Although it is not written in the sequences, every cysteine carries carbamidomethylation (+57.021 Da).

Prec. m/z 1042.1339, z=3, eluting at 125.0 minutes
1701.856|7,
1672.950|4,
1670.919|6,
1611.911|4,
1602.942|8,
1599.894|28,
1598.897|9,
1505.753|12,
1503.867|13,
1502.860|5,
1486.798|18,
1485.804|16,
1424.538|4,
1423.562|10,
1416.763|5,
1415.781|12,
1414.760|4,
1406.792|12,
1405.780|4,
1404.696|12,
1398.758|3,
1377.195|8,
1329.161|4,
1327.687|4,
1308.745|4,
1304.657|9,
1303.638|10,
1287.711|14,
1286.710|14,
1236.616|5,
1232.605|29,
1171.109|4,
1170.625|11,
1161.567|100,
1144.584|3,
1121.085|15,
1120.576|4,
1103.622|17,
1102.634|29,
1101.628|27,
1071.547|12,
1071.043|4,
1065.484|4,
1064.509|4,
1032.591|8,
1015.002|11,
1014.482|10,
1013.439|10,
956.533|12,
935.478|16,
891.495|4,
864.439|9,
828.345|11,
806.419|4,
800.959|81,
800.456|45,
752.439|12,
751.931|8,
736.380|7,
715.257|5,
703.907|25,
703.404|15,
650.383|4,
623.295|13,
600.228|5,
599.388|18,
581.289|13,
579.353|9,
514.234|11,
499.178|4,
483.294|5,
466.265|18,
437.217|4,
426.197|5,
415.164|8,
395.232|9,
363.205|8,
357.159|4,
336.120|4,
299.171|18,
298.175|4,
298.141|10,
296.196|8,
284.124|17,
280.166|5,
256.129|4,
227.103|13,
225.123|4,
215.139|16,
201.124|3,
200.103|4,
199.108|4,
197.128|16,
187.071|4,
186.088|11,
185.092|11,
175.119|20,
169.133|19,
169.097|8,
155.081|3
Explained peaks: {"y1 +R": 175.119, "y3 +FD": 437.217, "y4 +W": 623.295, "y5 +L": 736.380, "y6 +Q": 864.439, "y7 +A": 935.478, "y8 +E": 1064.509, "y9 +P": 1161.567, "y9^2+": 581.289, "y10 +A": 1232.605, "y11 +A": 1303.638, "y12 +T": 1404.696, "y13 +T": 1505.753, "y15 +PV": 1701.856, "b5": 600.228, "b6 +D": 715.257, "b7 +L": 828.345, "b9 +GQ": 1013.439, "b12 +YSC": 1423.562, "PVT-H2O internal": 280.166, "APE internal": 298.141, "PVT internal": 298.175, "LGQ internal": 299.171, "DYG internal": 336.120, "CPV internal": 357.159, "PEAQ internal": 426.197}
Peptide candidates:
- TDYGYDLGQYSCPVTTAAPEAQLWFDR | secure
Formula: C140H198N34O46S
Theoretical neutral mass: 3123.3920 Da
Cleavages seen: 17 of 26
Protein: TPR domain protein (SPO2072, Q5LRQ3)
Observed mass: 3123.380 Da
Order taken from the database: T1-Y5, G8-Q9, Y10-C12, P13-V14, F25-D26

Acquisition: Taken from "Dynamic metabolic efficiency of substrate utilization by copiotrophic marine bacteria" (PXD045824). The study covers Alteromonas macleodii and Ruegeria pomeroyi DSS-3. The sample: strain: DSS-3; material: cells; medium: acetate. Enzymatic digestion was performed using trypsin. Tandem mass spectra were obtained on Orbitrap Fusion.